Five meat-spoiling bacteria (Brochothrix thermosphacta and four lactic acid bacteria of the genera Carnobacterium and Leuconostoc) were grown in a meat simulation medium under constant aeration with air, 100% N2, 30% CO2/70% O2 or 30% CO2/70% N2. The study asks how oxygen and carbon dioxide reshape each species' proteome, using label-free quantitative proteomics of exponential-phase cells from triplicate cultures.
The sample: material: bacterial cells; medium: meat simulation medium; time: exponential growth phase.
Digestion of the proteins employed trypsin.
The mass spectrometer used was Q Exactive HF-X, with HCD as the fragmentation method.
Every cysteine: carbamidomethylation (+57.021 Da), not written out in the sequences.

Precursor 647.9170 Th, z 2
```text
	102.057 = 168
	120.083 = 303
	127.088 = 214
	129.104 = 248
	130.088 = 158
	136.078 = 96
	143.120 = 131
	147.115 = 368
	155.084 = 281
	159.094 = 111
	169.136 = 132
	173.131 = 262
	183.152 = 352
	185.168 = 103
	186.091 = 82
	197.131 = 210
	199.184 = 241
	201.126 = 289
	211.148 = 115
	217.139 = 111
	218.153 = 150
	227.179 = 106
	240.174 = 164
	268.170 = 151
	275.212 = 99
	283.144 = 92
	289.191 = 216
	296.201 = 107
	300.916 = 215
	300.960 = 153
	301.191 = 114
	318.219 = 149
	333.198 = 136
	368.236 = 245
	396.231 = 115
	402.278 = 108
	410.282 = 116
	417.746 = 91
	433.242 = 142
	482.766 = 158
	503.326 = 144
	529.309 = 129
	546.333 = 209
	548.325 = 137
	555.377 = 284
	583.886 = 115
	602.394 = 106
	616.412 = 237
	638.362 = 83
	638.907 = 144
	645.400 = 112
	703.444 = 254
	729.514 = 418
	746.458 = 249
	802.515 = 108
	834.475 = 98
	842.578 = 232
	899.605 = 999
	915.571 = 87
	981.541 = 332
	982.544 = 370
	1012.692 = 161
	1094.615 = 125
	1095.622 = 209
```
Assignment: GAGPIGLLTIIAAK (very high)
Chemical formula: C60H107N15O16; Monoisotopic mass: 1293.8020 Da; Explained intensity: 37%; Backbone bonds with an ion: 10 of 13; Observed mass: 1293.819 Da; Termini: one end was not made by the enzyme
Peak assignments: 899.61: y9, 147.12: y1, 201.13: y2-NH3, 555.38: y11^2, 129.10: y1-H2O, 368.24: a5, 616.41: y6, 842.58: y8, 289.19: y3, 1012.69: y10, 130.09: y1-NH3, 268.17: internal-GPI, 218.15: y2, 638.91: prec-H2O^2, 548.33: b7-H2O, 396.23: b5, 583.89: y12^2, 402.28: y4, 283.14: b4, 186.09: b3